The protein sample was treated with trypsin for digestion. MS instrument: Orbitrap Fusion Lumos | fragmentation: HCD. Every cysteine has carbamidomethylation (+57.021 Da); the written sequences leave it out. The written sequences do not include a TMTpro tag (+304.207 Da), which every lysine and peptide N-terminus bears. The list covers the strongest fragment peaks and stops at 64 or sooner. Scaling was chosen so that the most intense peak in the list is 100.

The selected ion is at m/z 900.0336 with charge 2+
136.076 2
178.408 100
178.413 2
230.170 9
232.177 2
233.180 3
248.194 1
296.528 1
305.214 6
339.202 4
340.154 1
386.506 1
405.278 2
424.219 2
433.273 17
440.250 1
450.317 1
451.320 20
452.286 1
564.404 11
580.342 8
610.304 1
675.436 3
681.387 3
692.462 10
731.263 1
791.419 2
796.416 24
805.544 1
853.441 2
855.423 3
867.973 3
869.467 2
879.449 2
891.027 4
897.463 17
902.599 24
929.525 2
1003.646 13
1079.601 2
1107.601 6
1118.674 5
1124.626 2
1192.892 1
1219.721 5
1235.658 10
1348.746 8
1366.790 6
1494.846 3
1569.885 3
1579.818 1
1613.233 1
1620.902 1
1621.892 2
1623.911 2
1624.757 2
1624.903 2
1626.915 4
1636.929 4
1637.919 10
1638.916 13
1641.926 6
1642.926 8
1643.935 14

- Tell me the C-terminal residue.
  K (lysine).

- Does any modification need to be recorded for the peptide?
  No reportable modification.

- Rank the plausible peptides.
  QFTDTPLQIK
Estimated probability: 0.99

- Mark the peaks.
  whole tag 305.214
internal PLQ 339.202
a_1 405.278
b_1 433.273
internal TPLQ 440.250
y_1 451.320
internal PLQI 452.286
y_2 564.404
b_2 580.342
y_3-NH3 675.436
b_3 681.387
y_3 692.462
b_4 796.416
y_4 805.544
a_5 869.467
b_5-H2O 879.449
precursor-H2O++ 891.027
b_5 897.463
y_5 902.599
y_6 1003.646
a_7 1079.601
b_7 1107.601
y_7 1118.674
y_8 1219.721
b_8 1235.658
b_9 1348.746
y_9 1366.790

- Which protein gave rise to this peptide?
  Transcription elongation factor SPT5 (SUPT5H, O00267), residues 204 to 213.

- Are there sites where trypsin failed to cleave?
  Zero.

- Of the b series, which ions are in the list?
  b1, b2, b3, b4, b5, b7, b8 and b9.